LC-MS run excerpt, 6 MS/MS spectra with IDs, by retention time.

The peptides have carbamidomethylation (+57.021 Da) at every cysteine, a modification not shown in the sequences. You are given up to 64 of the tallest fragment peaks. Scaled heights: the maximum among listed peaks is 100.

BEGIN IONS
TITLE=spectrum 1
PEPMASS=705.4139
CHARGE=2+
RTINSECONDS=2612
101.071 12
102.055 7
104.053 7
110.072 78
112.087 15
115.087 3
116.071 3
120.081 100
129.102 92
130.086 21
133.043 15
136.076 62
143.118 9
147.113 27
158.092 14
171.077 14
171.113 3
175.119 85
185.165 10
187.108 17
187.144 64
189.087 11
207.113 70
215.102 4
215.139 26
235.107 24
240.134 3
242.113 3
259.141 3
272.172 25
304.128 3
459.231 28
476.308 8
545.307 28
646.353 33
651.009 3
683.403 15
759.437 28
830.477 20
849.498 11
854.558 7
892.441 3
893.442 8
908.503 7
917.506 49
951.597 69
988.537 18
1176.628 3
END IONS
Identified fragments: y(1) (175.119); y(8) (854.558); y(9) (951.597); y(9)^2 (476.308); b(2) (189.087); b(4) (459.231); b(9) (908.503); y(1)-NH3 (158.092); y(2)-NH3 (259.141); b(2)-H2O (171.077); immonium R-NH3 (112.087)
Assignment: TSNRPPVVGILTR
Probability: 0.90
Lower-ranked matches: -

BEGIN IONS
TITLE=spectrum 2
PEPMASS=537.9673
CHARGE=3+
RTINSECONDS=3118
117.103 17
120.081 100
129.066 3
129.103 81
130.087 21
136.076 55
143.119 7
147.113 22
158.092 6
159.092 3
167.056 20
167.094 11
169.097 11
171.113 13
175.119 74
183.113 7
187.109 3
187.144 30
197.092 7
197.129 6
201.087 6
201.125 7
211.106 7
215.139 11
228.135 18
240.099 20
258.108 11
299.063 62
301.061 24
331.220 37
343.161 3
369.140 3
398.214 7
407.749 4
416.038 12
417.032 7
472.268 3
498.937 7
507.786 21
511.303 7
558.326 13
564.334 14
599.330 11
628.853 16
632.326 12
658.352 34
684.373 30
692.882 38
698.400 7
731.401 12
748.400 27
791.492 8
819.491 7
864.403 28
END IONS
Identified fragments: y(1) (175.119); y(2) (331.220); y(7)^2 (407.749); y(8)^2 (472.268); y(9)^2 (507.786); y(10)^2 (564.334); y(11)^2 (628.853); y(12)^2 (692.882); b(2) (228.135); y(1)-NH3 (158.092); y(5)-NH3 (599.330); y(6)-NH3 (698.400); y(12)-NH3^2 (684.373); y(13)-NH3^2 (748.400); b(2)-NH3 (211.106)
Assignment: VQQELAEVVGLDRR
Probability: 0.99
Lower-ranked matches: -

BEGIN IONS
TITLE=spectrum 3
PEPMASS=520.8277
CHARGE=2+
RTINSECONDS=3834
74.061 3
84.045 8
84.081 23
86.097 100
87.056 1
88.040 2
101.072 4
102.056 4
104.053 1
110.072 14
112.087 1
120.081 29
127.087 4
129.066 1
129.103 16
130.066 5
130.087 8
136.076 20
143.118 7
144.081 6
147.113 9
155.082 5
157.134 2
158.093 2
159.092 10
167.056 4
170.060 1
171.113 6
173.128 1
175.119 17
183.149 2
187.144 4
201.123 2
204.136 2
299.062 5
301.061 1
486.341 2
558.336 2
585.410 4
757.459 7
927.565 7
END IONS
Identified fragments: y(1) (175.119); y(4) (486.341); y(5) (585.410); y(7) (757.459); y(9) (927.565); b(2) (171.113); y(1)-NH3 (158.093); a(2) (143.118); immonium L/I (86.097); immonium D (88.040); immonium R-NH3 (112.087)
Assignment: IGLGDVVLVR
Probability: 0.99
Lower-ranked matches: -

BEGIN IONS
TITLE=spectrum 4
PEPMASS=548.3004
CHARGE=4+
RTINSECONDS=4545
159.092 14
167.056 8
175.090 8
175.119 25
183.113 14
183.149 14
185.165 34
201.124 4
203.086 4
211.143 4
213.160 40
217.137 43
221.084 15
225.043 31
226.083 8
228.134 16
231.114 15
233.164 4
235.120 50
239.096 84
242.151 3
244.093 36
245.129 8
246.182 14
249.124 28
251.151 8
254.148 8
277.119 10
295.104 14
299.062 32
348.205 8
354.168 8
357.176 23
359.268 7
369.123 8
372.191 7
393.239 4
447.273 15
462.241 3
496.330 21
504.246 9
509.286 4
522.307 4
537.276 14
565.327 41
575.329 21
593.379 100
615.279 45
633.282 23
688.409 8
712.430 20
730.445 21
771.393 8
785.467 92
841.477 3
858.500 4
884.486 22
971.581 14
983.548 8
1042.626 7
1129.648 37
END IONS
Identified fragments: y(2) (246.182); y(3) (359.268); y(4) (496.330); y(5) (593.379); y(6) (730.445); y(7) (858.500); y(8) (971.581); y(9) (1042.626); y(9)^3 (348.205); y(10) (1129.648); y(10)^2 (565.327); b(2) (277.119); b(4) (504.246); b(5) (633.282); y(7)-NH3 (841.477); b(3)-H2O (372.191); b(5)-H2O (615.279); a(2) (249.124); internal-LNE (357.176); internal-PHLV (447.273)
Assignment: EFLNEIAMISALQHPHLVK
Probability: 0.99
Lower-ranked matches: -

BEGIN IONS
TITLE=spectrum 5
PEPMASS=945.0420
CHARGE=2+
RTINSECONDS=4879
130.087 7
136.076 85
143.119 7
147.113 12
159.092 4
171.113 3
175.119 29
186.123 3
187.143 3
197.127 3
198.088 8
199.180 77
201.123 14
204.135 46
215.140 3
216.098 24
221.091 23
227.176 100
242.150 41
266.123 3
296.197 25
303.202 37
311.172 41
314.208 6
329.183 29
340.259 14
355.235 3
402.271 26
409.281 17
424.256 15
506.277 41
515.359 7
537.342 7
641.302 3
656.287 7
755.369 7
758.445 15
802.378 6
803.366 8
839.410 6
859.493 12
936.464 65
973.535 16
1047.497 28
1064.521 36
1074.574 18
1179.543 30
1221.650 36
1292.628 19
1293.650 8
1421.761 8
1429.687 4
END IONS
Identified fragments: y(1) (147.113); y(2) (204.135); y(3) (303.202); y(4) (402.271); y(5) (515.359); y(8) (758.445); y(9) (859.493); y(10) (973.535); y(11) (1074.574); y(12) (1221.650); y(14) (1421.761); b(2) (227.176); b(3) (340.259); y(1)-NH3 (130.087); y(2)-H2O (186.123); b(5)-H2O (537.342); a(2) (199.180); internal-TGG-H2O (198.088); internal-TGG (216.098); internal-LQS-H2O (311.172); internal-LQS (329.183); internal-LLQ (355.235)
Assignment: LLLQSIFTNTGGEIVVGK
Probability: 0.99
Lower-ranked matches: -

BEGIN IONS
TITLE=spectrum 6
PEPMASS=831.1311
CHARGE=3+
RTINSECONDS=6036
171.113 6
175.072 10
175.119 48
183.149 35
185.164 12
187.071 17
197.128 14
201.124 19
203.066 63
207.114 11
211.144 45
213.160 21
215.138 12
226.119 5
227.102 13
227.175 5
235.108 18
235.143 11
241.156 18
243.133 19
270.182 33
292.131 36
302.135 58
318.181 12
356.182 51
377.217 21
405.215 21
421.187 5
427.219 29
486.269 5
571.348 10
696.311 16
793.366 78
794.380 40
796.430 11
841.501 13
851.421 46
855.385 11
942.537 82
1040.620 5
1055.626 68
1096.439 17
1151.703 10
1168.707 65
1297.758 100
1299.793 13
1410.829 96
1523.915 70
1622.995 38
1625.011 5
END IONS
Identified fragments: y(5) (571.348); y(7) (841.501); y(8) (942.537); y(9) (1055.626); y(10) (1168.707); y(11) (1297.758); y(12) (1410.829); y(13) (1523.915); y(14) (1622.995); b(2) (203.066); b(3) (302.135); a(2) (175.072); internal-GI (171.113); internal-IV-CO (185.164); internal-PV (197.128); internal-SF-CO (207.114); internal-IV (213.160); internal-IT (215.138); internal-LL (227.175); internal-SF (235.108); internal-LE (243.133); internal-GIV (270.182); internal-SFG (292.131); internal-FGI (318.181); internal-SFGI (405.215)
Assignment: SDVYSFGIVLLELITNRPVIDK
Probability: 0.99
Lower-ranked matches: -

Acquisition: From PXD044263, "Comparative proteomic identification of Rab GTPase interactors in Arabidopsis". Source organism: Arabidopsis thaliana. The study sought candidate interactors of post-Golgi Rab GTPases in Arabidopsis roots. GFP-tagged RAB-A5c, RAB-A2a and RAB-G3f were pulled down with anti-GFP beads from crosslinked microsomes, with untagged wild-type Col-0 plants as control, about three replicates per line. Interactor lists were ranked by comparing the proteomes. Sample details: strain: Col-0; material: roots; treatment: naphthyl acetic acid; dose: 5 µM; time: 3 days after treatment (17 days growth); medium: 0.3x Murashige and Skoog, 1% sucrose, liquid; extract: anti-GFP co-immunoprecipitation of crosslinked microsomes. For digestion, trypsin was used. Analysis was carried out on Q Exactive.